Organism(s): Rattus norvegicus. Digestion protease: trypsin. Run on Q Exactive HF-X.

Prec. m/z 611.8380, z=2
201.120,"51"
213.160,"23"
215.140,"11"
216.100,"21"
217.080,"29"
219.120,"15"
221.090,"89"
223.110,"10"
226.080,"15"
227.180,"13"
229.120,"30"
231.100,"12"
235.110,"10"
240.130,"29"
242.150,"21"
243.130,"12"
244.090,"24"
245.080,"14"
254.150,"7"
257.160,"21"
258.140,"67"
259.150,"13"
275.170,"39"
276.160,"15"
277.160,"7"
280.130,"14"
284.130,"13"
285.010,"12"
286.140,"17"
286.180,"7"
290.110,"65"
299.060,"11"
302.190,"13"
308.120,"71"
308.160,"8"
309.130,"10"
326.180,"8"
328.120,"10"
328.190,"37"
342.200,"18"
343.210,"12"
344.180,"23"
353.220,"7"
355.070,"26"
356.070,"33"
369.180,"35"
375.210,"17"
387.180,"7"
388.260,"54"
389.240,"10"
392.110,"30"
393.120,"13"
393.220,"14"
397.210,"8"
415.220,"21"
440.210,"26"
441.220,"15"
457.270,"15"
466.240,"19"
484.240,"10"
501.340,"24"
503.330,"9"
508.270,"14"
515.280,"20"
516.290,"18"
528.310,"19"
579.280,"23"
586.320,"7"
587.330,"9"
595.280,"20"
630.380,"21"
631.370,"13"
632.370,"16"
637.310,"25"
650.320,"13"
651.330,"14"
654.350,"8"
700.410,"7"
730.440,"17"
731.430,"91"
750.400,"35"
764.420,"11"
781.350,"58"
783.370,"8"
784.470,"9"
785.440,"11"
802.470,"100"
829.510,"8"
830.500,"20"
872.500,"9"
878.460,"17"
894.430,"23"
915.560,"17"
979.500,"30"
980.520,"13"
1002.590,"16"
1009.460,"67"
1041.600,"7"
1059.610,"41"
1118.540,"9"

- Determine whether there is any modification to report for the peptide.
  None.

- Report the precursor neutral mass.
  Take the m/z, subtract 1.00728, multiply what remains by 2, and you get 1221.661 Da.

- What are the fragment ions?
  m/z 275.170: y_2 +QK
m/z 388.260: y_3 +L
m/z 501.340: y_4 +I
m/z 630.380: y_5 +E
m/z 731.430: y_6 +T
m/z 802.470: y_7 +A
m/z 915.560: y_8 +L
m/z 1002.590: y_9 +S
m/z 1059.610: y_10 +G
m/z 221.090: b_2 +YG
m/z 308.120: b_3 +S
m/z 257.160: y_2-H2O
m/z 258.140: y_2-NH3
m/z 784.470: y_7-H2O
m/z 785.440: y_7-NH3
m/z 393.220: y_7-NH3^2+
m/z 1041.600: y_10-H2O
m/z 290.110: b_3-H2O
m/z 280.130: a_3
m/z 344.180: int TEI
m/z 415.220: int LATE

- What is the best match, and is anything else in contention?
  - YGSLATEILQK | secure